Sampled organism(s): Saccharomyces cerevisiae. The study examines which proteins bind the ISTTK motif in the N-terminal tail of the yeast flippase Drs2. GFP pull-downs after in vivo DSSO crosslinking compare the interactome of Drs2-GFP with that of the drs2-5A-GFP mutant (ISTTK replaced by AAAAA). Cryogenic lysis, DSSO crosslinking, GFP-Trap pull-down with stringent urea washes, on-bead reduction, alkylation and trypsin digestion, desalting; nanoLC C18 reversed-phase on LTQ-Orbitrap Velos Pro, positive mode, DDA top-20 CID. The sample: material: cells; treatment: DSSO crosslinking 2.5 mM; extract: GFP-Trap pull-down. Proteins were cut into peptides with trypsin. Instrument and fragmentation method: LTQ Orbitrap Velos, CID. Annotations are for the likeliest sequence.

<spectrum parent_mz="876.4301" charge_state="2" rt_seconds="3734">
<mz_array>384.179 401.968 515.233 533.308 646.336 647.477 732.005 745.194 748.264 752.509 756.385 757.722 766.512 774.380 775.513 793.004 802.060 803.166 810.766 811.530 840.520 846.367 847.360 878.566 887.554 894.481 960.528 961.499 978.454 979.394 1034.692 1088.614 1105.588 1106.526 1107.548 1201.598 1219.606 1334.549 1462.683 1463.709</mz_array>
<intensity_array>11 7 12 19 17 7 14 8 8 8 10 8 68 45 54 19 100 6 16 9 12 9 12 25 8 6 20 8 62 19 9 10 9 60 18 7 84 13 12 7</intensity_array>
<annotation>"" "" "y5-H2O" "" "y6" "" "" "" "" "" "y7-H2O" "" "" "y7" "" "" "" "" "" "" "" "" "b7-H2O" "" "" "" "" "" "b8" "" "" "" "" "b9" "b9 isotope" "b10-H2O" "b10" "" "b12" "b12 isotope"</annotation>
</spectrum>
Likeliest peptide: IVTEDC(+57.02)FLQIDQSAI [0.85] / anything else [0.15]
Modified residues: carbamidomethylation on C6 | Elemental formula: C76H122N18O27S | Mass error: +0.5 ppm | Share of listed intensity explained: 40% | Cleavages seen: 4 of 14 | Precursor neutral mass: 1750.846 Da | Specificity: one end was not made by the enzyme